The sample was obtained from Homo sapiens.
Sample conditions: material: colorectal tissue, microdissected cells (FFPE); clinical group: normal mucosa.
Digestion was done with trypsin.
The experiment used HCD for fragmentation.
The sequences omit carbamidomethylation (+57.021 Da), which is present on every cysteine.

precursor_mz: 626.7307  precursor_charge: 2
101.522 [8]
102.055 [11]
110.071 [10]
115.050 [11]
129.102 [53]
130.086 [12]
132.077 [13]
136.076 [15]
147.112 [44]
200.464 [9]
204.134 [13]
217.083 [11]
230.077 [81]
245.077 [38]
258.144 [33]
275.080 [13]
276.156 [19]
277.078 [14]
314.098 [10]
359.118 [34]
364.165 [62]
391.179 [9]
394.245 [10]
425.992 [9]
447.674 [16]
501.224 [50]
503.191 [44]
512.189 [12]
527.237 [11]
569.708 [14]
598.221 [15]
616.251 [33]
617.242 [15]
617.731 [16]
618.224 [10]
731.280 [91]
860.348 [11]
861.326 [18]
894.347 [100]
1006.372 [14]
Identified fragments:
- y(7), 894.347
- y(6), 731.280
- b(3), 230.077
- y(3), 364.165
- y(1)-H2O, 129.102
- y(4), 501.224
- y(8)-H2O++, 503.191
- y(1), 147.112
- internal DE, 245.077
- b(4), 359.118
- y(5), 616.251
- y(7)++, 447.674
- prec-H2O++, 617.731
- y(10)++, 598.221
- imm(Y), 136.076
- y(9)++, 569.708
- y(2), 204.134
- y(1)-NH3, 130.086
- internal DE-CO, 217.083
- b(2), 115.050
- imm(E), 102.055
- imm(H), 110.071
Sequence: GGDEYDN[Deamidated]HCGK
Estimated confidence: 99%
Alternative assignments: none found
PTMs: deamidation on N7 | Molecular formula: C49H69N15O22S | Theoretical neutral mass: 1251.4462 Da | Mass error: +0.5 ppm | Intensity explained: 76% | Bond coverage: 10 of 10 | Taxon: Homo sapiens | Observed mass: 1251.447 Da | Order taken from the database: none